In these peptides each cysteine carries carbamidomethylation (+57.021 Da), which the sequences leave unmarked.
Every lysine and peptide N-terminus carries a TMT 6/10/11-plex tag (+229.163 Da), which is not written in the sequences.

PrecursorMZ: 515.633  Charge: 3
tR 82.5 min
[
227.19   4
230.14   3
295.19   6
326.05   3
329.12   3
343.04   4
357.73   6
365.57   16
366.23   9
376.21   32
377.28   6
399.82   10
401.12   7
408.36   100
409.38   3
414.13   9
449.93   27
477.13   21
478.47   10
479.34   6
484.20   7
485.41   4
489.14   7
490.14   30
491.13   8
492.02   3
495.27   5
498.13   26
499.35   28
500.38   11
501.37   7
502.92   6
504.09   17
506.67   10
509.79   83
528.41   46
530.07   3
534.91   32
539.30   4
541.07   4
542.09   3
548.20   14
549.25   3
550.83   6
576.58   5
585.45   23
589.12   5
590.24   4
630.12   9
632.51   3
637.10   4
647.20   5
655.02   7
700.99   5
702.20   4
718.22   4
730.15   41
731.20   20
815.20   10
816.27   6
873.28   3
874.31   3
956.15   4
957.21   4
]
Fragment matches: y5²⁺ = 408.36, p-H2O³⁺ = 509.79, b7²⁺ = 528.41, b4 = 730.15, y1 = 376.21, y2 = 490.14, b8²⁺ = 585.45, b4 13C = 731.20, b4²⁺ = 365.57, b6²⁺ = 478.47, y5 = 815.20, b5²⁺ = 414.13, y2 13C = 491.13, y5 13C = 816.27, y1 13C = 377.28, y3 = 589.12, y4 = 718.22, b1 = 329.12
Top hit: VNWTPEVNK - 98%
Modified residues: only the fixed ones
Elemental formula: C65[13C]8H115N15[15N]2O19
Explained intensity: 55%
Backbone bonds with an ion: 6 of 8
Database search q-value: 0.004
Organism: Mus musculus

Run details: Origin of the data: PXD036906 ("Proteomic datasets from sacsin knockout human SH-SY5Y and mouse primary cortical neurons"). Source organism: Mus musculus. Proteolysis: trypsin. Frag. method: CID. MS2 resolution: low (0.5 m/z tolerance).